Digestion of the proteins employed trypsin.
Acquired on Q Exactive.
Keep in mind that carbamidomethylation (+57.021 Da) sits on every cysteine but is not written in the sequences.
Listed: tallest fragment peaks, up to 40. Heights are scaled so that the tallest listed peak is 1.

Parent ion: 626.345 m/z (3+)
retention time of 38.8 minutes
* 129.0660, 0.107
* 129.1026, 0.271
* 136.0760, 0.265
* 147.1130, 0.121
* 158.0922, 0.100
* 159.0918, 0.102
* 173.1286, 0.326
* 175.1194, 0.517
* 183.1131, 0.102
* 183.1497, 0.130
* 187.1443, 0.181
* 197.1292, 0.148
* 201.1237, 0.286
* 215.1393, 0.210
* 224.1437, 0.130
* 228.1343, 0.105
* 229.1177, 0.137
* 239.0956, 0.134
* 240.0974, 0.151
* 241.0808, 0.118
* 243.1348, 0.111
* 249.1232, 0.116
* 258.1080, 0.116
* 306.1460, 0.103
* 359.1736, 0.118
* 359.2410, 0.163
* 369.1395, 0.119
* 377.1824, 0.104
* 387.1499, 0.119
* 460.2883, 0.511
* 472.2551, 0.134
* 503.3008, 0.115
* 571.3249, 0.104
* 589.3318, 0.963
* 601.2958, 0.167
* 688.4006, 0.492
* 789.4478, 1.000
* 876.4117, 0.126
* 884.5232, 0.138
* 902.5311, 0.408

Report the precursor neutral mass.
In daltons, 1876.013, from (m/z − 1.00728) × 3.

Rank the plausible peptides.
AGFTLEEQVLTVETALR
Est. probability: 90%

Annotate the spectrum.
129.0660 b2
158.0922 y1-NH3
173.1286 internal TV-CO
175.1194 y1
183.1131 internal TV-H2O
187.1443 internal TL-CO
197.1292 internal TL-H2O
201.1237 internal TV
215.1393 internal TL
228.1343 internal QV
229.1177 internal VE
240.0974 internal EQ-H2O
243.1348 internal LE
249.1232 internal FT
258.1080 internal EQ
306.1460 internal GFT
359.1736 b4-H2O
359.2410 y3
369.1395 internal EEQ-H2O
377.1824 b4
387.1499 internal EEQ
460.2883 y4
472.2551 b5-H2O
571.3249 y5-H2O
589.3318 y5
601.2958 b6-H2O
688.4006 y6
789.4478 y7
876.4117 b8
884.5232 y8-H2O
902.5311 y8

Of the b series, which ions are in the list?
b2, b4 and b8.

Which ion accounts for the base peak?
m/z: 789.4478 | Ion: y7 | Description: the last 7 residues (TVETALR), charge 1+

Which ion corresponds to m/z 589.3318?
The peak at m/z 589.3318 comes from y5, that is, the last 5 residues (ETALR), charge 1+.

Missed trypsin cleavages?
Count: 0.